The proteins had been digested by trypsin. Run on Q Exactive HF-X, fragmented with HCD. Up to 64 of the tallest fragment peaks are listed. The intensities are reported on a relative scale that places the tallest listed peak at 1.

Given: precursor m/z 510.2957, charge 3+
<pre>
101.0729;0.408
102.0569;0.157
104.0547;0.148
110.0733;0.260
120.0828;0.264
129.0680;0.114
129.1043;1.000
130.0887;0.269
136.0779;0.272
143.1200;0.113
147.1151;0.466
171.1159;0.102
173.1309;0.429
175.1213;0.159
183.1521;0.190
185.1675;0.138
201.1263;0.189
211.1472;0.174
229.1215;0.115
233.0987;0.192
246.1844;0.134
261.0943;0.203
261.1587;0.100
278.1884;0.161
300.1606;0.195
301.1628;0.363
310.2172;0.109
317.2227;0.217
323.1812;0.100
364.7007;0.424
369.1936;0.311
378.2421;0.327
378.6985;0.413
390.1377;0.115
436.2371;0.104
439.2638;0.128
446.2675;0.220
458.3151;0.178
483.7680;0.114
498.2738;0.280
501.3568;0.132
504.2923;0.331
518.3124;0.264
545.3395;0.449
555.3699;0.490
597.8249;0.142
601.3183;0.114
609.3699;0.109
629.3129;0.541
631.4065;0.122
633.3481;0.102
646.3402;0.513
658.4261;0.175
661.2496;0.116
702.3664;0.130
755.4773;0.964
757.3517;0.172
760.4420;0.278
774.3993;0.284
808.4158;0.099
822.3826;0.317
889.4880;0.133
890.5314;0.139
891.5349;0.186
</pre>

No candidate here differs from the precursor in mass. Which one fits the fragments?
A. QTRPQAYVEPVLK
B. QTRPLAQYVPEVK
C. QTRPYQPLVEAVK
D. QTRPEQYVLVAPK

It is C, QTRPYQPLVEAVK.

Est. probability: 99%
Explained peaks:
147.1151  y1
246.1844  y2
317.2227  y3
446.2675  y4
545.3395  y5
658.4261  y6
755.4773  y7
378.2421  y7 2+
646.3402  b5
774.3993  b6
129.1043  y1-H2O
130.0887  y1-NH3
369.1936  b3-NH3
629.3129  b5-NH3
378.6985  b6-H2O 2+
483.7680  b8-H2O 2+
597.8249  b10-H2O 2+
633.3481  b11-H2O 2+
101.0729  a1
504.2923  precursor-H2O 3+
143.1200  int AV-CO
171.1159  int AV
183.1521  int PL-CO
201.1263  int VE-CO
211.1472  int PL
229.1215  int VE
300.1606  int VEA
310.2172  int PLV
439.2638  int PLVE
609.3699  int PLVEAV
102.0569  immonium E
136.0779  immonium Y